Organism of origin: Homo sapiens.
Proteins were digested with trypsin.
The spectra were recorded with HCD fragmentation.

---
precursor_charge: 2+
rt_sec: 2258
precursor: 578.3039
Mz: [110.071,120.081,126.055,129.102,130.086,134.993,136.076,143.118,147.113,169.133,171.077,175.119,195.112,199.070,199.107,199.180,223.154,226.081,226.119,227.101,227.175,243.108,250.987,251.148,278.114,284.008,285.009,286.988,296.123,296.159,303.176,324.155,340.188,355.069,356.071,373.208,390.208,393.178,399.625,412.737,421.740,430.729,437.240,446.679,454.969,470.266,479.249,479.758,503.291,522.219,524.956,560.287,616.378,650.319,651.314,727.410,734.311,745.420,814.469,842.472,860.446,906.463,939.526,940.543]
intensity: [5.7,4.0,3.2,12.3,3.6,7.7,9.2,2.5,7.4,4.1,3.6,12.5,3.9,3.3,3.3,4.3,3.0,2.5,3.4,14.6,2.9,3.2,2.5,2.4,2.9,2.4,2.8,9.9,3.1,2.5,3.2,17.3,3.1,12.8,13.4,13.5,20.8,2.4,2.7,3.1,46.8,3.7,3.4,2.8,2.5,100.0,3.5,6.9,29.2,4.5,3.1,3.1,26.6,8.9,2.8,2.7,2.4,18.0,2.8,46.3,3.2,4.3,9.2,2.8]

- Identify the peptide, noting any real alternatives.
  ESPPEILSGAR
Est. probability: 99%

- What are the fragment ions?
  y(9)++ = 470.266, y(8)++ = 421.740, y(8)+ = 842.472, y(5)+ = 503.291, y(6)+ = 616.378, y(4)+ = 390.208, y(7)+ = 745.420, int. PPE = 324.155, int. PE = 227.101, y(7)++ = 373.208, y(1)+ = 175.119, y(9)+ = 939.526, b(5)-H2O+ = 522.219, int. IL-CO = 199.180, int. PP = 195.112, int. PPEI = 437.240, b(2)-H2O+ = 199.070, int. PE-CO = 199.107, y(3)+ = 303.176, y(8)-H2O++ = 412.737, int. PEI = 340.188, b(3)-H2O+ = 296.123, int. IL = 227.175, y(7)-H2O+ = 727.410, b(4)-H2O+ = 393.178

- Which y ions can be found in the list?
  y1, y3, y4, y5, y6, y7, y8 and y9.

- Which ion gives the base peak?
  m/z 470.266 is assigned as y(9)++, that is, the last 9 residues (PPEILSGAR), charge 2+.

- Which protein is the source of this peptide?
  Protein phosphatase 1 regulatory subunit 3F (PPP1R3F, Q6ZSY5), residues 597 to 607.